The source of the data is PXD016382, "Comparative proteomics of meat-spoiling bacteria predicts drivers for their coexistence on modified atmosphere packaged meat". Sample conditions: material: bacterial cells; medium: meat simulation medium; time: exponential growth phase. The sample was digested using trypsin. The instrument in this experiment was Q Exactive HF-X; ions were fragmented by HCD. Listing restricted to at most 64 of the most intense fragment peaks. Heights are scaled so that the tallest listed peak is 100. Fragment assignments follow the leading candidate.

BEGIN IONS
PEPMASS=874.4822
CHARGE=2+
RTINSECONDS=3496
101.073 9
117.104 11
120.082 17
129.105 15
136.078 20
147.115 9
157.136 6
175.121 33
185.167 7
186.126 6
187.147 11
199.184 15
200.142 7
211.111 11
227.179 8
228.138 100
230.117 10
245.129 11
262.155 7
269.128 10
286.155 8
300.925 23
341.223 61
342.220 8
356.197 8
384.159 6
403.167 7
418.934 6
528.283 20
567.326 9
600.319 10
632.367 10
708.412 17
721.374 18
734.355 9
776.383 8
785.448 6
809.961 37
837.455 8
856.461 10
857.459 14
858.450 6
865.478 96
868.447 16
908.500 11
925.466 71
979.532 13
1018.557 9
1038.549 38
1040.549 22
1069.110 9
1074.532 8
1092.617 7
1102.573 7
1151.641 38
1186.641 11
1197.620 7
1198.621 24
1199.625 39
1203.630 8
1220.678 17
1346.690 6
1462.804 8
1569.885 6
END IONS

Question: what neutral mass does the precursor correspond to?
Using (m/z − 1.00728) × 2, the mass is 1746.950 Da.

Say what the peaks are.
101.073 → immonium Q
136.078 → immonium Y
175.121 → y1+
245.129 → y2-NH3+
262.155 → y2+
269.128 → b2-NH3+
286.155 → b2+
528.283 → b4+
708.412 → y6+
809.961 → y14++
837.455 → y7+
865.478 → prec-H2O++
908.500 → y8+
979.532 → y9+
1040.549 → b9+
1092.617 → y10+
1220.678 → y11+
1462.804 → y13+

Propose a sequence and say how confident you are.
ERLEQLAAEYLGISR
Certainty: 0.99

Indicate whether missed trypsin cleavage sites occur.
Yes; the enzyme missed 1, after R2.

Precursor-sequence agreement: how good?
A theoretical m/z of 874.4705 puts the error at +13.4 ppm.